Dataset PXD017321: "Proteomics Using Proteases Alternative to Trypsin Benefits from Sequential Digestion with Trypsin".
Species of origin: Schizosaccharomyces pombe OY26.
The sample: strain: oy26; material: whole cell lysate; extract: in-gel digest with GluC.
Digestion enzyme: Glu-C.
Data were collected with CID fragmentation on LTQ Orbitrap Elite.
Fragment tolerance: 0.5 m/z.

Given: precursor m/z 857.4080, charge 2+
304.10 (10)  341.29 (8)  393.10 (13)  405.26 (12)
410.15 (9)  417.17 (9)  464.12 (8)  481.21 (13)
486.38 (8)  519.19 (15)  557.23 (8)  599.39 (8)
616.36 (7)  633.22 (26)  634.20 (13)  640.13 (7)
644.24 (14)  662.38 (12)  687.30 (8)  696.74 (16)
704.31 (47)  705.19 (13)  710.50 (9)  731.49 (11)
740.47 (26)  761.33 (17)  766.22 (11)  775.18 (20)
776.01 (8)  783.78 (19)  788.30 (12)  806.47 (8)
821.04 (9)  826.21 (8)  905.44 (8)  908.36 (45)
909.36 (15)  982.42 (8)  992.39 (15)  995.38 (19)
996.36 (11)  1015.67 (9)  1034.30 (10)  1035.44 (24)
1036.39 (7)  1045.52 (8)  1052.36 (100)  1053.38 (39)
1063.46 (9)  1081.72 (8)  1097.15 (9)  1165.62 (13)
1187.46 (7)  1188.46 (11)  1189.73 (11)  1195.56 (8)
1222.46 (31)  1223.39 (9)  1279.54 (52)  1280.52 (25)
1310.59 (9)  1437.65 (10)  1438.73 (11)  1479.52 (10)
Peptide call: AYSLGGLGSGFANNKEE (prob. 0.99)
Elemental formula: C74H112N20O27
Calculated mass: 1712.8006 Da
Share of listed intensity explained: 73%
Cleavages seen: 13 of 16
Organism: Schizosaccharomyces pombe
Order taken from the database: A1-Y2, G10-F11
Identified fragments: 304.10 (b3-H2O+) | 405.26 (y3+) | 417.17 (b4-H2O+) | 464.12 (a5+) | 519.19 (y4+) | 633.22 (y5+) | 634.20 (y5+ 13C) | 640.13 (y13++) | 644.24 (b7-H2O+) | 662.38 (b7+) | 687.30 (y6-NH3+) | 696.74 (y14++) | 704.31 (y6+) | 705.19 (y6+ 13C) | 731.49 (y15-H2O++) | 740.47 (y15++) | 788.30 (b9-H2O+) | 806.47 (b9+) | 908.36 (y8+) | 909.36 (y8+ 13C) | 982.42 (a11+) | 992.39 (b11-H2O+) | 995.38 (y9+) | 996.36 (y9+ 13C) | 1035.44 (y10-NH3+) | 1036.39 (y10-NH3+ 13C) | 1052.36 (y10+) | 1053.38 (y10+ 13C) | 1063.46 (b12-H2O+) | 1165.62 (y11+) | 1195.56 (b13+) | 1222.46 (y12+) | 1223.39 (y12+ 13C) | 1279.54 (y13+) | 1280.52 (y13+ 13C) | 1437.65 (b15+) | 1438.73 (b15+ 13C) | 1479.52 (y15+)